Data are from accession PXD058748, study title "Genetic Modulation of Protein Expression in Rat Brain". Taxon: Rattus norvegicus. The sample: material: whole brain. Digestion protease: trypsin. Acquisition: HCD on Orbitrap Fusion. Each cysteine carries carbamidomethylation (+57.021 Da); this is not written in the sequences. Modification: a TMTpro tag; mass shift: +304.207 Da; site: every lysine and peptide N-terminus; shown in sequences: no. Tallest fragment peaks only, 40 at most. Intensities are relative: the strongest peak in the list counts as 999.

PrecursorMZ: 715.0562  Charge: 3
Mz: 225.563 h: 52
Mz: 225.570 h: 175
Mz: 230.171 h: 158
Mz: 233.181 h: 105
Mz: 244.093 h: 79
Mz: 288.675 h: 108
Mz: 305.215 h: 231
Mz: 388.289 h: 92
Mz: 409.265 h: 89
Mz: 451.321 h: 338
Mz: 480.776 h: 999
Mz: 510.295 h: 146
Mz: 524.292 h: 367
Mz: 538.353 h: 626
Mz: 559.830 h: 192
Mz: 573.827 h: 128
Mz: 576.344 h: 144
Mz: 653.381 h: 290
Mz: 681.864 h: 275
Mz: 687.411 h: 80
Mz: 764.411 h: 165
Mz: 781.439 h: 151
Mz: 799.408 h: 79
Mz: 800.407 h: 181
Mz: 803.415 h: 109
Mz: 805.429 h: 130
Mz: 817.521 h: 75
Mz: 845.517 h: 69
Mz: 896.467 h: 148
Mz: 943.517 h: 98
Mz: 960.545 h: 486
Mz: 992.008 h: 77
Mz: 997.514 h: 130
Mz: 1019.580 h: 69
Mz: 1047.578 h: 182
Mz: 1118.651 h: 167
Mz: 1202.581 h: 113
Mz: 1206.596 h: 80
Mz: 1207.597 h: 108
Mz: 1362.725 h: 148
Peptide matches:
* RDGVLDSVTDQDSK, almost certain, 99%
Chemical formula: C77[13C]14H153N21[15N]4O33 | Theoretical neutral mass: 2142.1414 Da | Precursor error: +2.5 ppm | Backbone bonds with an ion: 10 of 13 | Precursor neutral mass: 2142.147 Da
Annotation: int DQ at 244.093; b2^2+ at 288.675; whole tag at 305.215; y1 at 451.321; b6^2+ at 480.776; b7^2+ at 524.292; y2 at 538.353; b8^2+ at 573.827; b2 at 576.344; y3 at 653.381; b10^2+ at 681.864; y4-NH3 at 764.411; y4 at 781.439; b12^2+ at 803.415; a5 at 817.521; b5 at 845.517; y5 at 896.467; b6-NH3 at 943.517; b6 at 960.545; y6 at 997.514; a7 at 1019.580; b7 at 1047.578; b10 at 1362.725